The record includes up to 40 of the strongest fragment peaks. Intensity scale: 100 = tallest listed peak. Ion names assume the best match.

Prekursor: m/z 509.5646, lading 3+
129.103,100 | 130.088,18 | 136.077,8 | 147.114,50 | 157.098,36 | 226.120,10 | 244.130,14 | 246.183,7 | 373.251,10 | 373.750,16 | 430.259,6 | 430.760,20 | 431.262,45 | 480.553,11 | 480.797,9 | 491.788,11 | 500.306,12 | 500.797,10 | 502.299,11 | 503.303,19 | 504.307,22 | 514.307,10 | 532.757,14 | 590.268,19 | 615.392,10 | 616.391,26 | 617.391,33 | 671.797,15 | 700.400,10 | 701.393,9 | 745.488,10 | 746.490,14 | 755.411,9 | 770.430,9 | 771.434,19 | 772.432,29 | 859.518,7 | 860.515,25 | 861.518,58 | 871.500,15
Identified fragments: y1 +K at 147.114, y9++ at 532.757, y10++ +D at 590.268, y11++ +Y at 671.797, y12+++ +P at 480.553, y1-H2O at 129.103, y1-NH3 at 130.088, a2 at 157.098, imm. Y at 136.077
Candidate: SPYDGGEMSHYRK
Posterior probability: 85%
Competing matches: other (prob. 15%)
Modifications: none; Bonds covered: 5 of 12; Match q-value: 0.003; Observed mass: 1525.672 Da

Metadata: Sample conditions: material: cells; genotype: wild type; treatment: electron donor: ethanol; dose: 20 mM; medium: sulfate basal medium with cobalt and vitamin B12; time: mid-exponential phase. The enzyme used for digestion was trypsin. The mass spectrometer used was Orbitrap Exploris 480, with HCD as the fragmentation method.